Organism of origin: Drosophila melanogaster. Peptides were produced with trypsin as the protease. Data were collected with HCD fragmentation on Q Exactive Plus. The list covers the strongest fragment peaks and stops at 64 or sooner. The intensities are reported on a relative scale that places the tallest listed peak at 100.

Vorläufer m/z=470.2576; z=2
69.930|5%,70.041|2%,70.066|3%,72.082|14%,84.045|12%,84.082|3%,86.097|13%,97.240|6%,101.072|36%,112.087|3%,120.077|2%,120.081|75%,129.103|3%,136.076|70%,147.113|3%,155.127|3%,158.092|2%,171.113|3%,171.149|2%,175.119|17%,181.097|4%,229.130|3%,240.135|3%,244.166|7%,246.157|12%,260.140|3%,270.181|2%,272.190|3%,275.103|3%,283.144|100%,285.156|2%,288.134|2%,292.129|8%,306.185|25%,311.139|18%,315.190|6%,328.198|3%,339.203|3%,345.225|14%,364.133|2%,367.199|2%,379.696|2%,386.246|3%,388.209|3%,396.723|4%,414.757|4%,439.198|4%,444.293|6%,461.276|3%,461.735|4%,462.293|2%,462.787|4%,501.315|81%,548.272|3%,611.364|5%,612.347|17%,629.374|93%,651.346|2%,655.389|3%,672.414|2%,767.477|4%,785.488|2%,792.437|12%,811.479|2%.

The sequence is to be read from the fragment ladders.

The precursor at m/z 470.2576, charge 2+, has a neutral mass of 938.501 Da.

The y series goes from the C-terminus, and its starting value is water plus a proton (19.018):
y1 175.119: +156.101 = R
y2 246.157: +71.038 = A
y3 345.225: +99.068 = V
y4 444.293: +99.068 = V
y5 501.315: +57.022 = G
y6 629.374: +128.059 = Q
y7 792.437: +163.063 = Y
Last y ion to whole peptide (MH+): 147.07 = F

b series | from N-terminus | start H+ (1.007):
b2 311.139: +310.132 = a gap (could be F + Y, in either order)
b3 439.198: +128.059 = Q

The peptide assignment is FYQGVVAR, for which the calculated mass is 938.497 Da.

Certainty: 0.99
Identified fragments: 175.119 y1; 246.157 y2; 345.225 y3; 444.293 y4; 501.315 y5; 629.374 y6; 315.190 y6^2; 792.437 y7; 396.723 y7^2; 311.139 b2; 439.198 b3; 158.092 y1-NH3; 229.130 y2-NH3; 328.198 y3-NH3; 612.347 y6-NH3; 388.209 y7-NH3^2; 283.144 a2; 171.113 int VA; 270.181 int VVA; 285.156 int QGV; 292.129 int YQ; 72.082 Imm-V; 84.045 Imm-Q-NH3; 101.072 Imm-Q; 112.087 Imm-R-NH3; 120.081 Imm-F; 136.076 Imm-Y